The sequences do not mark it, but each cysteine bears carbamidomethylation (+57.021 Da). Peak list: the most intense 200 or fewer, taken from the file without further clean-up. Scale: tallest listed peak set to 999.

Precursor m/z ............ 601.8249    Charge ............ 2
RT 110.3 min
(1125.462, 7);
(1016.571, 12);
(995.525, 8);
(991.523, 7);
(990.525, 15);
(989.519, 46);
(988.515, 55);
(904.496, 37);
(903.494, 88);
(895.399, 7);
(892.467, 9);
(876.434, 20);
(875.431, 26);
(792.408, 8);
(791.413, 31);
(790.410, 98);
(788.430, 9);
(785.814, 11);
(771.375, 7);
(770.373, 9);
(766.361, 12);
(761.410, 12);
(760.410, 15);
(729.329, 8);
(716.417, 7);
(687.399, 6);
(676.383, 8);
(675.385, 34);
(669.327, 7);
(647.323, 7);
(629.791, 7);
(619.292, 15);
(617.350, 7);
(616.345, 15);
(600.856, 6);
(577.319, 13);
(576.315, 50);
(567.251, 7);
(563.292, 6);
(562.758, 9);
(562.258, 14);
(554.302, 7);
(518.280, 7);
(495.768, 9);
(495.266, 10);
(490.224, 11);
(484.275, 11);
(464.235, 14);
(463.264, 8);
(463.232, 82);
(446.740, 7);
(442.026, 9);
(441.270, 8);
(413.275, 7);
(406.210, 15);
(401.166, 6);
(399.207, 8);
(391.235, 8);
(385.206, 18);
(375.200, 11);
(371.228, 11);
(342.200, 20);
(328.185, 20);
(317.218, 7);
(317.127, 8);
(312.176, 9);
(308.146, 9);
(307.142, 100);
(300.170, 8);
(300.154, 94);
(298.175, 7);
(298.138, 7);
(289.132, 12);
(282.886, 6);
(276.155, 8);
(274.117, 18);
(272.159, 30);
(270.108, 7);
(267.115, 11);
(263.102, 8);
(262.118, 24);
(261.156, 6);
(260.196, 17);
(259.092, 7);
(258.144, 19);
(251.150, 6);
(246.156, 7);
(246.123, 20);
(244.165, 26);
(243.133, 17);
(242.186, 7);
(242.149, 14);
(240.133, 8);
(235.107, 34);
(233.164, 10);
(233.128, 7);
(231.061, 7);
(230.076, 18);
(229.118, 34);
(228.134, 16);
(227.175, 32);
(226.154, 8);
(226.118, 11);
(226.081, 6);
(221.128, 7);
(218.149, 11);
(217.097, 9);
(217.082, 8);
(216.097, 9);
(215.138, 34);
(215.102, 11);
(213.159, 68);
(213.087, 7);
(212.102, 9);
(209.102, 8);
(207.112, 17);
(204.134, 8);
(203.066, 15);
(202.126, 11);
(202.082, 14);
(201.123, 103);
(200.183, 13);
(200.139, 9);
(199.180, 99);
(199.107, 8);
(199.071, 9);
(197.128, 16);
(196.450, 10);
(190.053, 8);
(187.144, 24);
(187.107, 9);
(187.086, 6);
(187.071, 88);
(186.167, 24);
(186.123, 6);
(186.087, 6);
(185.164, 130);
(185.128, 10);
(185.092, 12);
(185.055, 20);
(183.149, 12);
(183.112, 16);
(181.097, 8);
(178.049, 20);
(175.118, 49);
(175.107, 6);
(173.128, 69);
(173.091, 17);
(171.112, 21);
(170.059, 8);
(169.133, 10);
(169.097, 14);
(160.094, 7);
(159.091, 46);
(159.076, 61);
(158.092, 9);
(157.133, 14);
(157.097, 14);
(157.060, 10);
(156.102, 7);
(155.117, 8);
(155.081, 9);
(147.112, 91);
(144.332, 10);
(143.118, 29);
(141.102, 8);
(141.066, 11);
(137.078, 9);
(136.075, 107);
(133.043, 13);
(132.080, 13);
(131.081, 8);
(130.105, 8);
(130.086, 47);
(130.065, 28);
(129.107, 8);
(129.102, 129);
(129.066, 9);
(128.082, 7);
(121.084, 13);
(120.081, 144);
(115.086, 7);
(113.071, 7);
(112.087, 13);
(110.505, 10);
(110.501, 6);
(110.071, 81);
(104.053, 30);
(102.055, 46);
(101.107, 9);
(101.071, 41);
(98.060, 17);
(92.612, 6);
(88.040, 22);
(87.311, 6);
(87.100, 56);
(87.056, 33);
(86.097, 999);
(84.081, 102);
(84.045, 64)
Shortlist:
1) DAIIDVIGVCK (99%)
Mods: only the fixed ones; Theoretical neutral mass: 1201.6377 Da; Precursor mass error: -2.0 ppm; Bond coverage: 9 of 10; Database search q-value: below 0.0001; Neutral mass: 1201.635 Da
Interpreted peaks: 84.081: imm K-NH3, 86.097: imm L/I, 87.100: imm L/I M+1, 88.040: a1, 101.107: imm K, 129.102: y1-H2O, 130.086: y1-NH3, 133.043: imm C(cam), 143.118: internal IG-CO, 147.112: y1, 157.097: internal GV, 157.133: internal AI-CO, 159.076: a2, 171.112: internal IG, 185.128: internal AI, 185.164: internal VI-CO, 186.167: internal VI-CO M+1, 187.071: b2, 187.107: internal DV-CO, 199.180: internal II-CO, 200.183: internal II-CO M+1, 201.123: internal ID-CO, 202.126: internal ID-CO M+1, 213.159: internal VI, 215.102: internal DV, 227.175: internal II, 229.118: internal ID, 272.159: a3, 289.132: y2-H2O, 300.154: b3, 307.142: y2, 308.146: y2 M+1, 317.127: internal GVC, 328.185: internal IDV, 342.200: internal IID, 385.206: internal DVIG, 406.210: y3, 441.270: internal IIDV, 463.232: y4, 464.235: y4 M+1, 576.315: y5, 577.319: y5 M+1, 675.385: y6, 676.383: y6 M+1, 790.410: y7, 791.413: y7 M+1, 903.494: y8, 904.496: y8 M+1, 1016.571: y9

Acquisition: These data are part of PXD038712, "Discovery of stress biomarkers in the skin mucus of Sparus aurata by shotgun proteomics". The biological material was derived from Sparus aurata. Recorded for this sample: material: skin mucus; treatment: hypoxia. Protein cleavage by trypsin. The instrument was Q Exactive.